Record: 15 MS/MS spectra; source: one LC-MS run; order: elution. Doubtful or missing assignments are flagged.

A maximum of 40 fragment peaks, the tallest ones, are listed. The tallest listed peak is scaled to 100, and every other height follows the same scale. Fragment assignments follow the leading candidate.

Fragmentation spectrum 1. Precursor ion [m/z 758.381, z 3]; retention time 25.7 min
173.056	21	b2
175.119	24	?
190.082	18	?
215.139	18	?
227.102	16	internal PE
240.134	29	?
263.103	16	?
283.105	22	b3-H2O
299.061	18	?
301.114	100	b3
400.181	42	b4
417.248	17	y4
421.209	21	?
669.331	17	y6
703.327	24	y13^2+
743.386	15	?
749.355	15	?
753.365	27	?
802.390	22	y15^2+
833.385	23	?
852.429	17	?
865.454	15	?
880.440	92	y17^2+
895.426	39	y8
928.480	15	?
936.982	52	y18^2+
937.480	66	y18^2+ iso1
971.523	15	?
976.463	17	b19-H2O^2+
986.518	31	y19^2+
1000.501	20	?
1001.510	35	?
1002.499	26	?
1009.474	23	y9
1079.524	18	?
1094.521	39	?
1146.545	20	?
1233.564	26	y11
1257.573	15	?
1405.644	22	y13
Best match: N[Deamidated]GQVIGVVVTASHNPEHDNGVK isolated at M+1
Certainty: 0.90
Molecular formula: C96H154N30O34 | Theoretical neutral mass: 2271.1244 Da | Explained intensity: 59% | Source protein: Phosphoacetylglucosamine mutase (PMEA_00010693, A0AAU9VSI4)

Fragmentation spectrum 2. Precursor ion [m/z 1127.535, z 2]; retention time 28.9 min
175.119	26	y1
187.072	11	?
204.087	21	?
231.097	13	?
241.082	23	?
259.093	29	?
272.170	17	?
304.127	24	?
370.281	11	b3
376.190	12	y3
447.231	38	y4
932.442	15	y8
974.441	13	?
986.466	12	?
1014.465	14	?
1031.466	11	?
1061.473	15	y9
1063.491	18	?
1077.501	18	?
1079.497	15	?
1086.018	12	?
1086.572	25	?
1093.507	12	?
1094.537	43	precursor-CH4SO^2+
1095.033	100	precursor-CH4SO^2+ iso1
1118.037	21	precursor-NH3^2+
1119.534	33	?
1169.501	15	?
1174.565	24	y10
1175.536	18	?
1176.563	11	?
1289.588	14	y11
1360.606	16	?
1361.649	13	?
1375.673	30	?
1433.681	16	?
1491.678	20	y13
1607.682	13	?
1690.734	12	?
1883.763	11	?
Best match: KKIEM[Oxidation]DMADLEEQLDASNR isolated at M+2
Certainty: 0.90
Other contenders: KKIEMDM[Oxidation]ADLEEQLDASNR isolated at M+2 [0.05]
The doubt is over which residue is modified.
Molecular formula: C91H154N26O36S2 | Theoretical neutral mass: 2251.0460 Da | Explained intensity: 42%

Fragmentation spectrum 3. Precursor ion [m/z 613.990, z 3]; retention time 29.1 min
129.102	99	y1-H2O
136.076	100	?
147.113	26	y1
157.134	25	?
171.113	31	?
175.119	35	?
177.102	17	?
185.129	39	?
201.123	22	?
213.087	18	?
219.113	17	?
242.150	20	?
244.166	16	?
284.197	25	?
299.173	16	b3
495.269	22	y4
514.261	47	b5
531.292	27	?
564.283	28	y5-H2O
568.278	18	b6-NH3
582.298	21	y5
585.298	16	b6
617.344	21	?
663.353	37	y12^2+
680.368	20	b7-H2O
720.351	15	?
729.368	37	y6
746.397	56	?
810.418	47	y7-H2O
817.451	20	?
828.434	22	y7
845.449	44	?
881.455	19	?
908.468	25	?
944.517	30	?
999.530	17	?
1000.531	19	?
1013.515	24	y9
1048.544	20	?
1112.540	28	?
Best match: QGLQSALQGQVFSPNHK isolated at M+1
Certainty: 0.99
Molecular formula: C80H127N25O25 | Theoretical neutral mass: 1837.9435 Da | Explained intensity: 40%

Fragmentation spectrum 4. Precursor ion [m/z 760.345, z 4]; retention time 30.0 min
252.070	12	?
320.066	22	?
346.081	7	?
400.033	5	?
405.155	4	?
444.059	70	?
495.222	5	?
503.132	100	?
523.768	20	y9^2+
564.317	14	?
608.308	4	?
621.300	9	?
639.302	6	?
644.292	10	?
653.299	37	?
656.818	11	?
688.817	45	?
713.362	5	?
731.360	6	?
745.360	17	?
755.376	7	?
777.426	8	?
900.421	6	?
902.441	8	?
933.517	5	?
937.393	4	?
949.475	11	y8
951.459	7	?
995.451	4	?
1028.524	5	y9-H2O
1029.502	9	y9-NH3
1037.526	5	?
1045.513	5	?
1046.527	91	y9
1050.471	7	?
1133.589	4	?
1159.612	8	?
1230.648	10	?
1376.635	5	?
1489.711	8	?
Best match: EDETSESKPAAMEVDKDEPVKTTEDEK isolated at M+1
Certainty: 0.60

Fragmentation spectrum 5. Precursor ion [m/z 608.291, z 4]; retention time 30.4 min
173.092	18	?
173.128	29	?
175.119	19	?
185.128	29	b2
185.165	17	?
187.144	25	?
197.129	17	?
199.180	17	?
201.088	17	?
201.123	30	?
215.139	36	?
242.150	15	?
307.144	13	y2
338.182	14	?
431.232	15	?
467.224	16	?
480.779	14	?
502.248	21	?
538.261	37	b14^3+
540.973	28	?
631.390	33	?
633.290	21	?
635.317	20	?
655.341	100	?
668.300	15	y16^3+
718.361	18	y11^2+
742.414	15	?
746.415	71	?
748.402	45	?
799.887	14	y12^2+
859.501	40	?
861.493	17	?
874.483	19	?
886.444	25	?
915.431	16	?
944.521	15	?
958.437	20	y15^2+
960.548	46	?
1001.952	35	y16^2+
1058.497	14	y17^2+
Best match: LAELSSDDYHLDRPLYYAC[Carbamidomethyl]K isolated at M+1
Certainty: 0.90
Molecular formula: C108H161N27O35S | Theoretical neutral mass: 2428.1369 Da | Explained intensity: 19%

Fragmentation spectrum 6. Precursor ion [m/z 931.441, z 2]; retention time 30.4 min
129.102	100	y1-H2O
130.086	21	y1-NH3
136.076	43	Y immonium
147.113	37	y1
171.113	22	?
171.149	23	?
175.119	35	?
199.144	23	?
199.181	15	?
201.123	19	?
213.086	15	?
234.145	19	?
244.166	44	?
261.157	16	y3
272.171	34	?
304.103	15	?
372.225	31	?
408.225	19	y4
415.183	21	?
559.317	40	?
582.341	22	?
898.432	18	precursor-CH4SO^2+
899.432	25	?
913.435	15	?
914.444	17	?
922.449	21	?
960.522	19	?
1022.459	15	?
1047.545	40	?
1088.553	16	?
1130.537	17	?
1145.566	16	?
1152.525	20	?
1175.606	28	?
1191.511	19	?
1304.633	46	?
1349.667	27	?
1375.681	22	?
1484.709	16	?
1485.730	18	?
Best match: KLVNEYM[Oxidation]AWEGDFGGK isolated at M+2
Certainty: 0.55

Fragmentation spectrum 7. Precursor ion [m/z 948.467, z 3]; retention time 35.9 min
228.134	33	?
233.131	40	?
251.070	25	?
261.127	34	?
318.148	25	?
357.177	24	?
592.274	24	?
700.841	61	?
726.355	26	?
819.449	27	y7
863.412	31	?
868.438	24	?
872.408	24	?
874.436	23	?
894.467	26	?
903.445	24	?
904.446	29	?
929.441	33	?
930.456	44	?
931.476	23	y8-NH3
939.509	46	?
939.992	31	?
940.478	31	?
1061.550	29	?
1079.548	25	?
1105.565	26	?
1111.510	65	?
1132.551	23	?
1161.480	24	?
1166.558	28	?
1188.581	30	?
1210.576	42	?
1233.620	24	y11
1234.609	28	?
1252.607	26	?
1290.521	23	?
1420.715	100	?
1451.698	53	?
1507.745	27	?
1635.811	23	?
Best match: SDQEALITTNVFSSDGDIEPGQSFKR isolated at M+2
Certainty: 0.55

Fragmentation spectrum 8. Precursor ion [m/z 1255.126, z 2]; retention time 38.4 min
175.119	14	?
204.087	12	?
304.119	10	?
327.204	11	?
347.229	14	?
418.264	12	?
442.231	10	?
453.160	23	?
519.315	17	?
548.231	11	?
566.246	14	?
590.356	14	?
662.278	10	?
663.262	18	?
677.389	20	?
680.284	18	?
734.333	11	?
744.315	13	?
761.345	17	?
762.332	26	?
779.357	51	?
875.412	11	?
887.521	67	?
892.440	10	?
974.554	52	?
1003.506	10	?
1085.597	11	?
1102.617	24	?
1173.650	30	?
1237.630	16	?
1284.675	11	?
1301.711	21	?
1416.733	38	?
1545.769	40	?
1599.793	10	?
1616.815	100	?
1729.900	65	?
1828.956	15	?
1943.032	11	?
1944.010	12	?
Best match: not identified

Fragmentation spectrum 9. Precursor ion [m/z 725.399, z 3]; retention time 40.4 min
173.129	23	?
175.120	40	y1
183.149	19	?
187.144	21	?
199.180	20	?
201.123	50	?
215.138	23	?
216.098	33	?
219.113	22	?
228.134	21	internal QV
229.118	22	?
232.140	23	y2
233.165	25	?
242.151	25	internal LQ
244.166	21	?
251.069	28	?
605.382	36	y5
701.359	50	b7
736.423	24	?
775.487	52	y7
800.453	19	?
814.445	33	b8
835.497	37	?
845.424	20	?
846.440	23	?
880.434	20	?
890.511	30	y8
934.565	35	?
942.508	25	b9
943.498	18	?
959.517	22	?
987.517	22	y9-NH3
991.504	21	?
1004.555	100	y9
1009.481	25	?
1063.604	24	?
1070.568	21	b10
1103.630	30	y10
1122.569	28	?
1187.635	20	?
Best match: KNSAQTALQQVNDGLFLLGR isolated at M+1
Certainty: 0.99
Molecular formula: C94H157N29O30 | Theoretical neutral mass: 2172.1651 Da | Explained intensity: 44%

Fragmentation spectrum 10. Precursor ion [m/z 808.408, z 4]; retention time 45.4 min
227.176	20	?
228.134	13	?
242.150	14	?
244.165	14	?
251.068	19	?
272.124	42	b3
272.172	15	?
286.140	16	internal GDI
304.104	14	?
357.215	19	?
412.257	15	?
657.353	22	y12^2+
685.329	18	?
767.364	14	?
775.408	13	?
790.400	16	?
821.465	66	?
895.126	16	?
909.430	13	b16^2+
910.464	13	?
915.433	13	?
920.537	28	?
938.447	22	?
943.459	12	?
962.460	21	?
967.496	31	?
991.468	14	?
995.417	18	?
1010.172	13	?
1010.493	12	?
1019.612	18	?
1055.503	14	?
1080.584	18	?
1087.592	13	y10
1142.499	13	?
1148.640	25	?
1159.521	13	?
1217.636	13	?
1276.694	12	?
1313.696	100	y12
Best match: VGDIYPVGHTC[Carbamidomethyl]DLDFKVPEDINDLVGTLK isolated at M+1
Certainty: 0.60

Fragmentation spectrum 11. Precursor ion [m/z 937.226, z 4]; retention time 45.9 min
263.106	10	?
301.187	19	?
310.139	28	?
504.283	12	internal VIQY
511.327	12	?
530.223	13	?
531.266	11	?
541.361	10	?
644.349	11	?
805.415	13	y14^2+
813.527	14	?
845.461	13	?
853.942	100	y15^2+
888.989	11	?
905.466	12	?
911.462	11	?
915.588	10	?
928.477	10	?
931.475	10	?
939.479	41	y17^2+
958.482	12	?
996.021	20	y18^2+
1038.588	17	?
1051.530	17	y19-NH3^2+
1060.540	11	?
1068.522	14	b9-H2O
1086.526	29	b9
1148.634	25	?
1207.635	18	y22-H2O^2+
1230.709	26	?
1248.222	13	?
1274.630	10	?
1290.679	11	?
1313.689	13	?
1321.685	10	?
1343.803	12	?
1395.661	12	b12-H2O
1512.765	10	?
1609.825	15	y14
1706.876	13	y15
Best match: FGVIQYQSYPETVIQLGNPPFTDDKQLQATFAK isolated at M+2
Certainty: 0.30
Other contenders: FGVIQYQSYPETVIQ[Deamidated]LGNPPFTDDKQLQATFAK isolated at M+1 [0.25]
The extra dalton could be deamidation or an isotope peak.

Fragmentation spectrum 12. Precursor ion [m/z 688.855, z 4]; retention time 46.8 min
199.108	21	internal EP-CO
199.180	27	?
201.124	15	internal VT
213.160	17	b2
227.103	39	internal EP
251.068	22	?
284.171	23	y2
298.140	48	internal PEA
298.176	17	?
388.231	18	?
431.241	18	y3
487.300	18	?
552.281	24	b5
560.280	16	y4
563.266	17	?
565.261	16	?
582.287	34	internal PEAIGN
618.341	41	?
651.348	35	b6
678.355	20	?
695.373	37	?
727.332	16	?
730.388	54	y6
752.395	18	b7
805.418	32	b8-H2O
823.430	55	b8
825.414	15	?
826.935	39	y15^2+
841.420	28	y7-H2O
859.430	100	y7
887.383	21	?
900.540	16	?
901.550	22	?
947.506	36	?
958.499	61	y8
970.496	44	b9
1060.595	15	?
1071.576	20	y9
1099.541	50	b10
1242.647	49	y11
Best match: LVDSHVTAFEPEAIGNLVEGLEFHK isolated at M+1
Certainty: 0.90
Molecular formula: C125H191N31O39 | Theoretical neutral mass: 2750.3915 Da | Explained intensity: 69%

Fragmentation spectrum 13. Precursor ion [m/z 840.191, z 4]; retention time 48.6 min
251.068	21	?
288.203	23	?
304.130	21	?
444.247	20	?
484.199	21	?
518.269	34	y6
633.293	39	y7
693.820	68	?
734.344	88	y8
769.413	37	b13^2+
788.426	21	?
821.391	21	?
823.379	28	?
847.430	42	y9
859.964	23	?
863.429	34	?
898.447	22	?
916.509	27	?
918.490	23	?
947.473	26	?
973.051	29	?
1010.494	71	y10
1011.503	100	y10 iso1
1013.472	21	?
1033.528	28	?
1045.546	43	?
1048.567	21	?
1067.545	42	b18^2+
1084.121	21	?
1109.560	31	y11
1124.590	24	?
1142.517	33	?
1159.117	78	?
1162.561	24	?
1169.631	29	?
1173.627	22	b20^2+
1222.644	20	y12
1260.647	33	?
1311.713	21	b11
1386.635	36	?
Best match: KVQLELKDDELPEPEEQILVYLTDASGGAR isolated at M+2
Certainty: 0.90
Molecular formula: C147H239N37O52 | Theoretical neutral mass: 3354.7195 Da | Explained intensity: 40% | Source protein: Uncharacterized protein (pdam_00009894, A0A3M6TH43)

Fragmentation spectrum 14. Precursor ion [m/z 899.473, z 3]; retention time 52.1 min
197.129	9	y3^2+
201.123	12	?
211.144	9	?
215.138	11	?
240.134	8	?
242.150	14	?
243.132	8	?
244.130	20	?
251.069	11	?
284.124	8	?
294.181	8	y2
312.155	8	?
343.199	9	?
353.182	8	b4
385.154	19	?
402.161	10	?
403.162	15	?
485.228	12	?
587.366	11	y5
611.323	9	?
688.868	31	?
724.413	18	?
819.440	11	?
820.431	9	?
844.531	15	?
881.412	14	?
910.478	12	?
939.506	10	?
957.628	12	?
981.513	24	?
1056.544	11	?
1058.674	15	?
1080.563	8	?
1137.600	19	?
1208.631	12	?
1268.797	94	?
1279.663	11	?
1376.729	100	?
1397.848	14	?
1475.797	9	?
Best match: GTPPLEASVAVSIAIVDQNDEPPVFK isolated at M+3
Certainty: 0.40
Other contenders: GTPPLEASVAVSIAIVDQN[Deamidated]DEPPVFK isolated at M+2 [0.05]
The extra dalton could be deamidation or an isotope peak.

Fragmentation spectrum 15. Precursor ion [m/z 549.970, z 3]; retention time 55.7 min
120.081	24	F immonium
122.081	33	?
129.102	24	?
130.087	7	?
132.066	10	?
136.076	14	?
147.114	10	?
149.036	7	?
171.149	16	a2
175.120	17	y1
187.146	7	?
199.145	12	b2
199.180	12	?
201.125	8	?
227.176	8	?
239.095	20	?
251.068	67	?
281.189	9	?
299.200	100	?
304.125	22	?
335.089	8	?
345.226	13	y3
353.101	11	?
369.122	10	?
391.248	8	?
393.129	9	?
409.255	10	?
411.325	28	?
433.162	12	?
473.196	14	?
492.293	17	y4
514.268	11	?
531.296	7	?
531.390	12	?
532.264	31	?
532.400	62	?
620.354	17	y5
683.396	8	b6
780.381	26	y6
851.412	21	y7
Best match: VVLLEELAC[Carbamidomethyl]QFGLR isolated at M+1
Certainty: 0.99
Molecular formula: C74H123N19O21S | Theoretical neutral mass: 1645.8862 Da | Explained intensity: 22%

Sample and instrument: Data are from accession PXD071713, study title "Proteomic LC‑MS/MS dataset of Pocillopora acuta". Sample: Pocillopora acuta. Experimental condition: material: whole larvae (pool of 10); time: planula larva. Proteins were proteolysed with trypsin. Spectra from Q Exactive HF, fragmentation method HCD.